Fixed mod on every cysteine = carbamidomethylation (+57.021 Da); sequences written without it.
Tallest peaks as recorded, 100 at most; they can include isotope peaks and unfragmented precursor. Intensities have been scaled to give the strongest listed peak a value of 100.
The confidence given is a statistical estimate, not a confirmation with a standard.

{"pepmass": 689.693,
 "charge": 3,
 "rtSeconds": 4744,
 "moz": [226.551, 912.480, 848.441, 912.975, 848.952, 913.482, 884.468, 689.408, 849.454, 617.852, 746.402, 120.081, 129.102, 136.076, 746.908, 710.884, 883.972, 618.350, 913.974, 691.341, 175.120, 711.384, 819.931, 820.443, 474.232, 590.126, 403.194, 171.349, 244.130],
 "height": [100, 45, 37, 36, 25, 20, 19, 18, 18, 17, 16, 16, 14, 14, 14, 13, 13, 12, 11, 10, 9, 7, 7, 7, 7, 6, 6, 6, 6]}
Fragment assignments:
ion	m/z
y1 +R	175.120
y10^2	617.852
y12^2 +AD	710.884
y13^2 +A	746.402
y14^2 +F	819.931
y15^2 +G	848.441
y16^2 +A	883.972
y17^2 +G	912.480
b3 +SGV	244.130
imm(F)	120.081
imm(Y)	136.076
y10^2+i	618.350
y12^2+i	711.384
y13^2+i	746.908
y16^2+i	884.468
y17^2+i	912.975
y17^2+2i	913.482
Rank 1: SGVGAGFAADLNYVELATRR
How sure: high
Next best: none close
Modified residues: none; Intensity explained: 57%; Cleavages seen: 8 of 19; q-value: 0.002; Order taken from the database: S1-V3, A9-D10, L11-R19

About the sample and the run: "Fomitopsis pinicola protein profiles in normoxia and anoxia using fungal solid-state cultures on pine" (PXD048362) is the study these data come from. The sample was taken from Fomitopsis pinicola. Cleaved with trypsin. Analysis was carried out on Orbitrap Exploris 480.